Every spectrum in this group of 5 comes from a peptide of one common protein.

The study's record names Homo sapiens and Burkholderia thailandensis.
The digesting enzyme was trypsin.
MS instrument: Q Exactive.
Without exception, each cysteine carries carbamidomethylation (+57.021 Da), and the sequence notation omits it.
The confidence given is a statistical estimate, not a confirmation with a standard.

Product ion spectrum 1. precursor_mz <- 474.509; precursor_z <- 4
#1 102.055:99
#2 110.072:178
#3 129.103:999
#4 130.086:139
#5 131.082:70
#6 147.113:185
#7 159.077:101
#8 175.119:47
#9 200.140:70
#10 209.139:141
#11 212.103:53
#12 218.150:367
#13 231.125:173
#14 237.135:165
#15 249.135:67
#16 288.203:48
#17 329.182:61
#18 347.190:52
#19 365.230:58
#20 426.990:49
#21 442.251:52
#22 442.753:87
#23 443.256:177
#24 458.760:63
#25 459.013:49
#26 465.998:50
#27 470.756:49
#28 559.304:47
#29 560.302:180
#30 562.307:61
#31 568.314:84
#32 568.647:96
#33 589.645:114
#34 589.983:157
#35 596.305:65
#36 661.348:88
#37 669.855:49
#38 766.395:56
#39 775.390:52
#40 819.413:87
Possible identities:
#1 KHVKPNPM(+15.99)KGTTGGVEAK, probability 0.99
Fragment assignments:
mz,ion
147.11,y(1)
218.15,y(2)
347.19,y(3)
560.30,y(6)
661.35,y(7)
819.41,y(9)
596.31,y(12)++
589.65,y(17)+++
365.23,b(3)
129.10,y(1)-H2O
130.09,y(1)-NH3
200.14,y(2)-H2O
329.18,y(3)-H2O
249.14,b(2)-NH3
766.40,b(15)-NH3++
102.06,Imm-E
110.07,Imm-H
589.98,y(17)+++ 13C

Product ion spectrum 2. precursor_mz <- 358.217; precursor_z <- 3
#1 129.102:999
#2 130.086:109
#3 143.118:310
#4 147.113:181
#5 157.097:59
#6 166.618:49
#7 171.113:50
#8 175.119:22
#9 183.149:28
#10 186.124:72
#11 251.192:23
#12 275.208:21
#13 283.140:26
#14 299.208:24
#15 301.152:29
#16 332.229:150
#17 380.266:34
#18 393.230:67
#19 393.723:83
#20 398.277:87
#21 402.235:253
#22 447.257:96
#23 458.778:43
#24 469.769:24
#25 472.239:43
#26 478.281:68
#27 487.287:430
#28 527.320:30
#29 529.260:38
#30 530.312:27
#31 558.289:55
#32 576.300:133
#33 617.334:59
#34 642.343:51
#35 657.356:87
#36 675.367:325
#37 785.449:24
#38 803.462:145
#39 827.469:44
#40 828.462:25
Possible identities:
#1 VGIKVEDGKK, probability 0.99
Fragment assignments:
mz,ion
147.11,y(1)
275.21,y(2)
332.23,y(3)
166.62,y(3)++
447.26,y(4)
576.30,y(5)
675.37,y(6)
803.46,y(7)
402.24,y(7)++
458.78,y(8)++
487.29,y(9)++
157.10,b(2)
398.28,b(4)
130.09,y(1)-NH3
558.29,y(5)-H2O
657.36,y(6)-H2O
785.45,y(7)-H2O
393.23,y(7)-H2O++
393.72,y(7)-NH3++
478.28,y(9)-H2O++
380.27,b(4)-H2O
129.10,a(2)
143.12,int. GI-CO
171.11,int. GI
186.12,int. GK
299.21,int. GIK
301.15,int. DGK
472.24,int. KVED

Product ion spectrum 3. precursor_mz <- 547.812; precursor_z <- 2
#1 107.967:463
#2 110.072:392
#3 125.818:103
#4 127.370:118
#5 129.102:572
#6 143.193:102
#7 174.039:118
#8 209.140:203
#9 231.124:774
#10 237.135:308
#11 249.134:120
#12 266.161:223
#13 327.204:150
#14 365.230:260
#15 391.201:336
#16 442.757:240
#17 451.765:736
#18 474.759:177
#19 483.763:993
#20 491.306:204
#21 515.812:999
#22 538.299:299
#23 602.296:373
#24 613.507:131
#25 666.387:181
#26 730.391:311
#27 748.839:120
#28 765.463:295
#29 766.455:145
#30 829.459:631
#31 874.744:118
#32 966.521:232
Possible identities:
#1 KHVKPNPM(+15.99)K, probability 0.99
Fragment assignments:
mz,ion
391.20,y(3)
602.30,y(5)
730.39,y(6)
829.46,y(7)
966.52,y(8)
483.76,y(8)++
266.16,b(2)
365.23,b(3)
474.76,b(8)++
129.10,y(1)-H2O
327.20,y(3)-CH4SO
538.30,y(5)-CH4SO
765.46,y(7)-CH4SO
451.77,y(8)-CH4SO++
249.13,b(2)-NH3
515.81,precursor-CH4SO++
110.07,Imm-H

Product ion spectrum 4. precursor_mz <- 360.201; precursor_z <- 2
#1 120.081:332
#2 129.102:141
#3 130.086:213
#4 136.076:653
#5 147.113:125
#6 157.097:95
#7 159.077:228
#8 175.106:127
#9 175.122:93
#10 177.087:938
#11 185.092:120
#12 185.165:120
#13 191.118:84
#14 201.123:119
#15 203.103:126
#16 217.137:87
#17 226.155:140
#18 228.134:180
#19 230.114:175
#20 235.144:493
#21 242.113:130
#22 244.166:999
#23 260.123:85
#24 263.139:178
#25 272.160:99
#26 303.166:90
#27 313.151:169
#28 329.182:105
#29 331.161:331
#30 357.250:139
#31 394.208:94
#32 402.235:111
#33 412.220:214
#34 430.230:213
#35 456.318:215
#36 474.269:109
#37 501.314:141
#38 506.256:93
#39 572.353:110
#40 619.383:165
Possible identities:
#1 TTGAVLSA, probability 0.98
Fragment assignments:
mz,ion
177.09,y(2)
203.10,b(2)
260.12,b(3)
331.16,b(4)
430.23,b(5)
159.08,y(2)-H2O
272.16,y(3)-H2O
185.09,b(2)-H2O
242.11,b(3)-H2O
313.15,b(4)-H2O
412.22,b(5)-H2O
175.11,a(2)
303.17,a(4)
402.24,a(5)
228.13,int. GAV
230.11,int. TGA
329.18,int. TGAV

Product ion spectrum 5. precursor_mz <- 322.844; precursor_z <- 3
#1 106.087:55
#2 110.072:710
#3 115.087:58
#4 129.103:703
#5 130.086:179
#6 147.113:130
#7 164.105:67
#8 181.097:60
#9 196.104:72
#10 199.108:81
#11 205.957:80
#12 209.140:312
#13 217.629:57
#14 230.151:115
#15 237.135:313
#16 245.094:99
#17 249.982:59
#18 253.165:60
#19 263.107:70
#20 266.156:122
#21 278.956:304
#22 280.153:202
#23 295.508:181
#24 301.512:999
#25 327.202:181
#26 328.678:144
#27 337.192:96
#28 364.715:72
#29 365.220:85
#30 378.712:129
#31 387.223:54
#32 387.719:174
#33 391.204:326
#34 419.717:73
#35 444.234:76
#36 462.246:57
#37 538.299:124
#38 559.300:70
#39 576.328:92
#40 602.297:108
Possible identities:
#1 HVKPNPM(+15.99)K, probability 0.99
Fragment assignments:
mz,ion
147.11,y(1)
391.20,y(3)
196.10,y(3)++
602.30,y(5)
237.14,b(2)
576.33,b(5)
337.19,b(6)++
129.10,y(1)-H2O
130.09,y(1)-NH3
230.15,y(2)-CH4SO
327.20,y(3)-CH4SO
164.11,y(3)-CH4SO++
538.30,y(5)-CH4SO
559.30,b(5)-NH3
280.15,b(5)-NH3++
328.68,b(6)-NH3++
209.14,a(2)
301.51,precursor-CH4SO+++
110.07,Imm-H

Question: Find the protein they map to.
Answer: Large ribosomal subunit protein uL24 (rplX, Q2SU38, Burkholderia thailandensis).

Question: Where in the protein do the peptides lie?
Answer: KHVKPNPMK (42-50), KHVKPNPMKGTTGGVEAK (42-59), HVKPNPMK (43-50), VGIKVEDGKK (80-89), TTGAVLSA (95-102).

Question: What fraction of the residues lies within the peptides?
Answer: Coverage = 36/102 residues = 35%.